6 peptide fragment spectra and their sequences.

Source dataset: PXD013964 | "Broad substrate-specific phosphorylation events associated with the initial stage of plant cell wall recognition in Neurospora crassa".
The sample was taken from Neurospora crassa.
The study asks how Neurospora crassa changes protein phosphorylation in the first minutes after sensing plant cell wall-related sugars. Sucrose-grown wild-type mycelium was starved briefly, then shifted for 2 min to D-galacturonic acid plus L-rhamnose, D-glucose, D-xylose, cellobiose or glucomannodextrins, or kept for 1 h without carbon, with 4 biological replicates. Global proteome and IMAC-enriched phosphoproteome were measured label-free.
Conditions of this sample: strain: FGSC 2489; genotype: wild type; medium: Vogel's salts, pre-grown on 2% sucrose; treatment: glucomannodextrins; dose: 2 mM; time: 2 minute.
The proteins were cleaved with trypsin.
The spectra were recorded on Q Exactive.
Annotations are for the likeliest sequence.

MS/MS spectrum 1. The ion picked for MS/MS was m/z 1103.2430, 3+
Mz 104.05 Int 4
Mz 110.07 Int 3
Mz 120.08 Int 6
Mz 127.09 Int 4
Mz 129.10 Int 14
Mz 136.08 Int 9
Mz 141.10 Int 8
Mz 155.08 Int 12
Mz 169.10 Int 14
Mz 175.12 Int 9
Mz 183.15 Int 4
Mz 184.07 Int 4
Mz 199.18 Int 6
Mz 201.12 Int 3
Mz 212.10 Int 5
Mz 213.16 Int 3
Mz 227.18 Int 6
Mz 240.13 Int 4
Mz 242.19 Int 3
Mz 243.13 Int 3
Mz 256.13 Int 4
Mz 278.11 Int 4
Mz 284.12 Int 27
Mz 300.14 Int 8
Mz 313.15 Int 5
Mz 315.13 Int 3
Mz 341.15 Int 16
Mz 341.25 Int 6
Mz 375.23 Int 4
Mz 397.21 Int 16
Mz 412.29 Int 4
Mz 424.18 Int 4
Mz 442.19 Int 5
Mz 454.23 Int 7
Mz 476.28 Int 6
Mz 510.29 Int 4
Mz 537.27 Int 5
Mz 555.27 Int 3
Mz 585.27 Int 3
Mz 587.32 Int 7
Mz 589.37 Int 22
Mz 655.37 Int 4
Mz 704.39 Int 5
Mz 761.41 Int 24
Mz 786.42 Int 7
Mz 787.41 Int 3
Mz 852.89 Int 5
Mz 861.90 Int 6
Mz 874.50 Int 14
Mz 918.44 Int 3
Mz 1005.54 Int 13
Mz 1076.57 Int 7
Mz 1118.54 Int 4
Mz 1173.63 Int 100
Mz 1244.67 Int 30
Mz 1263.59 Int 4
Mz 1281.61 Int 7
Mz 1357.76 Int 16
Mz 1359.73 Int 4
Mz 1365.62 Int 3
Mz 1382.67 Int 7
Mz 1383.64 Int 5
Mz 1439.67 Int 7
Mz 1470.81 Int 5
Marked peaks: y1 +R at 175.12 | y3 +SL at 375.23 | y4 +T at 476.28 | y5 +I at 589.37 | y6 +D at 704.39 | y7 +G at 761.41 | y8 +L at 874.50 | y9 +M at 1005.54 | y10 +A at 1076.57 | y11 +P at 1173.63 | y11++ at 587.32 | y12 +A at 1244.67 | y13 +L at 1357.76 | y14 +L at 1470.81 | b2 +KL at 242.19 | b3 +V at 341.25 | b4 +A at 412.29 | b7 +GGE at 655.37 | b8 +M at 786.42 | b12 at 1118.54 | b13 +Y at 1281.61 | b14 +T at 1382.67 | b15 +G at 1439.67 | b18++ +PGE at 861.90 | b19++ +L at 918.44 | b13-H2O at 1263.59 | b14-NH3 at 1365.62 | b18-H2O++ at 852.89 | int. GP-CO at 127.09 | int. AP-CO at 141.10 | int. GP at 155.08 | int. AP at 169.10 | int. LL-CO at 199.18 | int. SL at 201.12 | int. GPG at 212.10 | int. LV at 213.16 | int. LL at 227.18 | int. APA at 240.13 | int. EL at 243.13 | int. TGP at 256.13 | int. PGE at 284.12 | int. PAM at 300.14 | int. TGPG at 313.15 | int. AGGE at 315.13 | int. GPGE at 341.15 | int. PGEL at 397.21 | int. PGELL at 510.29 | int. PAMLGD at 585.27 | Imm-M at 104.05 | Imm-Y at 136.08
Leading candidate: KLVAGGEMGSSTYTGPGELLLAPAMLGDITSLR at M+2 99%
Modifications: none; Observed mass: 3306.707 Da (M+2 peak); Residues the ladder does not order: K1-L2, G5-E7, G9-T12, P16-E18, S31-L32

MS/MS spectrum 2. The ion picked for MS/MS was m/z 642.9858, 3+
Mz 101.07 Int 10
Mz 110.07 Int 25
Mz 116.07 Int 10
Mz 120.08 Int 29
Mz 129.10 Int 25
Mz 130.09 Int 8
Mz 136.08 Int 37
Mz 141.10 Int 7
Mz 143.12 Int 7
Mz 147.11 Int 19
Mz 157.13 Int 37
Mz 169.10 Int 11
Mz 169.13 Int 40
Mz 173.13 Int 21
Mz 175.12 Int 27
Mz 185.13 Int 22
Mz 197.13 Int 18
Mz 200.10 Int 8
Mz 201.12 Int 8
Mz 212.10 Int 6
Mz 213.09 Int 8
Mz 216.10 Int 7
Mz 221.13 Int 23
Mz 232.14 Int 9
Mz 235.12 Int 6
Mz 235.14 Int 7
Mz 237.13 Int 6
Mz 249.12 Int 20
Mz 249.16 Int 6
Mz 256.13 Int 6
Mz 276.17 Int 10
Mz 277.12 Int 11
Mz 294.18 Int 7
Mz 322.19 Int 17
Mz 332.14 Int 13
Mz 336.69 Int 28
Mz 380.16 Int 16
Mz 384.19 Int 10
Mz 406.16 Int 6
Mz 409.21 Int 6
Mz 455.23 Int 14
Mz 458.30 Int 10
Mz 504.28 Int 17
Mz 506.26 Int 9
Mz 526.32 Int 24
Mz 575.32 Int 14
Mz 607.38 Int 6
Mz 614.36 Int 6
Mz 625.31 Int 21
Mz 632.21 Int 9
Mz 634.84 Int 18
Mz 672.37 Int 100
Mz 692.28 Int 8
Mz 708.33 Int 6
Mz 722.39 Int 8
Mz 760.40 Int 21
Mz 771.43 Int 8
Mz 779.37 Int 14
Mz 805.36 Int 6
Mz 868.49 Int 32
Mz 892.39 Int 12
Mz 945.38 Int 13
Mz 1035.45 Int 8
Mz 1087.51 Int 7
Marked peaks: y1 +K at 147.11 | y5 at 504.28 | y6 +A at 575.32 | y7 +P at 672.37 | y7++ at 336.69 | y8 +V at 771.43 | y9 +P at 868.49 | b2 +AL at 185.13 | b9 at 945.38 | y1-H2O at 129.10 | y1-NH3 at 130.09 | y2-NH3 at 201.12 | a2 at 157.13 | int. PAS at 256.13 | int. PVP at 294.18 | int. PASQA at 455.23 | Imm-Q at 101.07
Leading candidate: ALETGNEDDIPVPASQAAK at M+1 90%
Modifications: none; Observed mass: 1925.936 Da (M+1 peak); Residues the ladder does not order: A1-L2, E3-D9, S15-A18

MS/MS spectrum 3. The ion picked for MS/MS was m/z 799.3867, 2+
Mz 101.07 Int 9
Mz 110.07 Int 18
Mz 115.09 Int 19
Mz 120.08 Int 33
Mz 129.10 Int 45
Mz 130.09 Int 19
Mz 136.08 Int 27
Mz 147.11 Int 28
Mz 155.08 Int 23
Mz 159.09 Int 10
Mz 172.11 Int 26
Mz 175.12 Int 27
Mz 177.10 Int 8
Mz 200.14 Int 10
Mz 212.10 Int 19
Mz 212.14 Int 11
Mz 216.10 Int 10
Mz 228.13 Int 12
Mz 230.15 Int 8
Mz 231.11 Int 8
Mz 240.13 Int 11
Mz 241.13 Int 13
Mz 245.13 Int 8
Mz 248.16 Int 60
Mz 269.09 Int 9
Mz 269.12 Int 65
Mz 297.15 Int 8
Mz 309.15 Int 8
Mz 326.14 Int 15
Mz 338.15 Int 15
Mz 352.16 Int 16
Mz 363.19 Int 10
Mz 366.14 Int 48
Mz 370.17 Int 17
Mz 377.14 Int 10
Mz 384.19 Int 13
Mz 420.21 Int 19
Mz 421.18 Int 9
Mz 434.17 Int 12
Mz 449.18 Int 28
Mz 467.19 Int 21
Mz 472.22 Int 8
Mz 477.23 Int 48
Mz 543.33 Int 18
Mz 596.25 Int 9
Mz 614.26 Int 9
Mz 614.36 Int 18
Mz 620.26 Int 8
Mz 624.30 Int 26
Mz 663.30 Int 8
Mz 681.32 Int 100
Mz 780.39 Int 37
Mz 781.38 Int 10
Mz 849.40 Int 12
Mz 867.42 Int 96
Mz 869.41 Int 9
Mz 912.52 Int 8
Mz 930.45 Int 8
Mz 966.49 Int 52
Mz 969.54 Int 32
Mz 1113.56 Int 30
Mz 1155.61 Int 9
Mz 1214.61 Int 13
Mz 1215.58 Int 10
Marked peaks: y1 +K at 147.11 | y2 +T at 248.16 | y3 +D at 363.19 | y4 +G at 420.21 | y5 +G at 477.23 | y6 +F at 624.30 | y7 +G at 681.32 | y8 +V at 780.39 | y9 +S at 867.42 | y10 +V at 966.49 | y11 +F at 1113.56 | y12 +T at 1214.61 | b3 +GGP at 212.10 | b4 +G at 269.12 | y1-H2O at 129.10 | y1-NH3 at 130.09 | y2-H2O at 230.15 | y9-H2O at 849.40 | b5-NH3 at 366.14 | b6-NH3 at 467.19 | b7-NH3 at 614.26 | a4 at 241.13 | int. GP at 155.08 | int. NT at 216.10 | int. GPGN at 326.14 | int. PGNT at 370.17 | int. FGGD at 377.14 | Imm-F at 120.08
Leading candidate: GGPGNTFVSVGFGGDTK at M+1 90% or GGPGN(deam)TFVSVGFGGDTK 10%
Modifications: none; Observed mass: 1596.759 Da (M+1 peak); Residues the ladder does not order: G1-P3

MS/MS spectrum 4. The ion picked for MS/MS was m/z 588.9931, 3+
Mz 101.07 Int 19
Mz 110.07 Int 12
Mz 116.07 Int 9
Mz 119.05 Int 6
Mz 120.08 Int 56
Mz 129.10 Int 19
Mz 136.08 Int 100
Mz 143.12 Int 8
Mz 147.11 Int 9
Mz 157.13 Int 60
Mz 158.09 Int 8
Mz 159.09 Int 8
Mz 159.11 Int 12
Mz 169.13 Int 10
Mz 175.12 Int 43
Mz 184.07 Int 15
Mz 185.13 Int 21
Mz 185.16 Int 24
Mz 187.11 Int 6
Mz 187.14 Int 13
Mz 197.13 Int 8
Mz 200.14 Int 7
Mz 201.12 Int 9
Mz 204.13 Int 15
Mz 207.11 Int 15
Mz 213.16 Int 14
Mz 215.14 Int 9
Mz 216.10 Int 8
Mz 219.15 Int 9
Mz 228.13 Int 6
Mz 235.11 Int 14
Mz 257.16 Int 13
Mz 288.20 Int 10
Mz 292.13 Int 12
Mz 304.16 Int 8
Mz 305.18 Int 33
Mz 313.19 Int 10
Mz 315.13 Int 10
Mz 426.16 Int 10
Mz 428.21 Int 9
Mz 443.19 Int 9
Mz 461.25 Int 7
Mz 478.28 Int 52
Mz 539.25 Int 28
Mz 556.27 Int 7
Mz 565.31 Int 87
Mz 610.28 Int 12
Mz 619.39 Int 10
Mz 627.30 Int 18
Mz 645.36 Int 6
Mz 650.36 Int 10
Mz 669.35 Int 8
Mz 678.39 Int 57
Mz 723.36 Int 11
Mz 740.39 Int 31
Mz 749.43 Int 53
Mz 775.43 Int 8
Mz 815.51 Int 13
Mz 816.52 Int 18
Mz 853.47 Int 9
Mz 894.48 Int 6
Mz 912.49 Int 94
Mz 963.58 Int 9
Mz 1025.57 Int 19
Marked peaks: y1 +R at 175.12 | y4 +GFV at 478.28 | y5 +S at 565.31 | y6 +L at 678.39 | y7 +A at 749.43 | y8 +Y at 912.49 | y9 +I at 1025.57 | b2 +AI at 185.13 | b3 +Q at 313.19 | b6 +GE(me)N at 627.30 | b7 +I at 740.39 | b8 +I at 853.47 | y1-NH3 at 158.09 | y2-NH3 at 257.16 | y4-NH3 at 461.25 | y8-H2O at 894.48 | b6-NH3 at 610.28 | b7-NH3 at 723.36 | a2 at 157.13 | int. NI-CO at 200.14 | int. LS at 201.12 | int. YA-CO at 207.11 | int. NI at 228.13 | int. YA at 235.11 | int. SGF at 292.13 | int. GFV at 304.16 | int. GE(me)N at 315.13 | int. GE(me)NI at 428.21 | int. QGE(me)N at 443.19 | Imm-Q at 101.07 | Imm-F at 120.08 | Imm-Y at 136.08
Leading candidate: AIQGE(me)NIIYALSGFVR 85%
Modifications: methylation on E5; Observed mass: 1763.957 Da; Residues the ladder does not order: A1-I2, G4-N6, G13-V15

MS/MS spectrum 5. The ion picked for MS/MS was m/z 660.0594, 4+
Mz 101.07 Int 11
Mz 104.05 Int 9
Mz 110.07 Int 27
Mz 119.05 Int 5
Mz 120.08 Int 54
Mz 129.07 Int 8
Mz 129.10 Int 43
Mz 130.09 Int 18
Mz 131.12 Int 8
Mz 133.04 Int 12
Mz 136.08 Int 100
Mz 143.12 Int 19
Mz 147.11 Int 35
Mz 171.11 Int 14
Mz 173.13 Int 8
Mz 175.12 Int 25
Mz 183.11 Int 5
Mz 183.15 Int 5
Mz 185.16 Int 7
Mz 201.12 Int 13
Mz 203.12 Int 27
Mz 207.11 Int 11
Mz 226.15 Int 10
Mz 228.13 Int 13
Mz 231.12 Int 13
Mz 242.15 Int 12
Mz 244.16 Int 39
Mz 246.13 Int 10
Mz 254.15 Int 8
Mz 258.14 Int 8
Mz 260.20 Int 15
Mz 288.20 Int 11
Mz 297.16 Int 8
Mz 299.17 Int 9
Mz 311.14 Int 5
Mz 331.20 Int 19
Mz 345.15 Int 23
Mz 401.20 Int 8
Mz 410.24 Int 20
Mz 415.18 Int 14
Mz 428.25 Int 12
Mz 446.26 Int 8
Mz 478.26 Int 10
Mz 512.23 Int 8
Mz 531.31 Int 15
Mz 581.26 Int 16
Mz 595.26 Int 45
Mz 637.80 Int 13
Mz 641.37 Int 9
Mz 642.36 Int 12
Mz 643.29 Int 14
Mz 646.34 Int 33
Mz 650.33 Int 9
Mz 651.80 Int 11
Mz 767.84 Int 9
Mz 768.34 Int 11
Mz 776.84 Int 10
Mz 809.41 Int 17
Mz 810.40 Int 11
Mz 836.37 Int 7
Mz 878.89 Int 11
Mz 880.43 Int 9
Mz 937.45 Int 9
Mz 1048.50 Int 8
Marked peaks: y1 +K at 147.11 | y2 +P at 244.16 | y3 +S at 331.20 | y5 +SL at 531.31 | y6 +D at 646.34 | y7 +Y at 809.41 | y8 +A at 880.43 | y9 +G at 937.45 | b2 +GI at 171.11 | b10++ at 595.26 | b11++ +I at 651.80 | b13++ +YS at 776.84 | b15++ +FG at 878.89 | y1-H2O at 129.10 | y1-NH3 at 130.09 | y2-H2O at 226.15 | b11-NH3++ at 643.29 | b13-H2O++ at 767.84 | b13-NH3++ at 768.34 | a2 at 143.12 | int. GA-CO at 101.07 | int. GA at 129.07 | int. SL-CO at 173.13 | int. SL-H2O at 183.11 | int. SL at 201.12 | Imm-H at 110.07 | Imm-F at 120.08 | Imm-C(cam) at 133.04 | Imm-Y at 136.08
Leading candidate: GIC(cam)HGC(cam)NRPHIYSFGAYDSLSPK at M+1 99%
Modifications: carbamidomethylation on C3 and carbamidomethylation on C6; Observed mass: 2636.208 Da (M+1 peak); Residues the ladder does not order: G1-I2, C3-H10, Y12-S13, S19-L20

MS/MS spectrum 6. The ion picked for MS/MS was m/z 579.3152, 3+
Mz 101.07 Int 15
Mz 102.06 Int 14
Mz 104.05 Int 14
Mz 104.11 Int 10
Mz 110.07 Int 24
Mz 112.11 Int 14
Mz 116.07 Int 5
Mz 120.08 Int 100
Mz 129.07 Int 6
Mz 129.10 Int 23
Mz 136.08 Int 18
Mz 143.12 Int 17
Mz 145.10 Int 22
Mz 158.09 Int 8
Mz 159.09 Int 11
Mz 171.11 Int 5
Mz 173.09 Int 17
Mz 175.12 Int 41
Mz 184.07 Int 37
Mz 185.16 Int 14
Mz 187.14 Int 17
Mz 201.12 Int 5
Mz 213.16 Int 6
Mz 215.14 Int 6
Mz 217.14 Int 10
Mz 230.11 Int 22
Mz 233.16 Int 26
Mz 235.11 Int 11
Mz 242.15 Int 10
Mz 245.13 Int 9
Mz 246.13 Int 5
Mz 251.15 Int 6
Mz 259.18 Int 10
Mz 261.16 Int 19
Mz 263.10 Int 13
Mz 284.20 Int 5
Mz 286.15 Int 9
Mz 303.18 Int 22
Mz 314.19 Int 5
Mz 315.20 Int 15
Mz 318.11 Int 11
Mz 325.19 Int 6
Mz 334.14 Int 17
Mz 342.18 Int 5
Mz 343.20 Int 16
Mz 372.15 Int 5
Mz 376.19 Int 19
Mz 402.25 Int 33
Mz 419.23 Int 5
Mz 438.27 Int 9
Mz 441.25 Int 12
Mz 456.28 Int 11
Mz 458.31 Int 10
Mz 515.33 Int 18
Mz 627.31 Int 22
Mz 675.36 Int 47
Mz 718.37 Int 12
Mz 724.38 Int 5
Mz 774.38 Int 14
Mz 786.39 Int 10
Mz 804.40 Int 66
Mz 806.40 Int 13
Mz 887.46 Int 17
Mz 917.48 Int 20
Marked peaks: y1 +R at 175.12 | y2 +Q at 303.18 | y3 +V at 402.25 | y4 +L at 515.33 | y5 +C(cam) at 675.36 | y6 +E at 804.40 | y7 +I at 917.48 | b2 +TA at 173.09 | b3 +G at 230.11 | b4 +I at 343.20 | b5 +L at 456.28 | b7 +FD at 718.37 | y1-NH3 at 158.09 | y2-NH3 at 286.15 | y6-H2O at 786.39 | b4-H2O at 325.19 | b5-H2O at 438.27 | a2 at 145.10 | a4 at 315.20 | int. AG at 129.07 | int. GI-CO at 143.12 | int. GI at 171.11 | int. VI-CO at 185.16 | int. VI at 213.16 | int. LF-CO at 233.16 | int. FD-CO at 235.11 | int. AGI at 242.15 | int. LF at 261.16 | int. FD at 263.10 | int. GIL at 284.20 | int. LFD at 376.19 | Imm-Q at 101.07 | Imm-E at 102.06 | Imm-F at 120.08
Leading candidate: TAGILFDVIEC(cam)LVQR at M+2 99%
Modifications: carbamidomethylation on C11; Observed mass: 1734.924 Da (M+2 peak); Residues the ladder does not order: T1-A2, F6-D7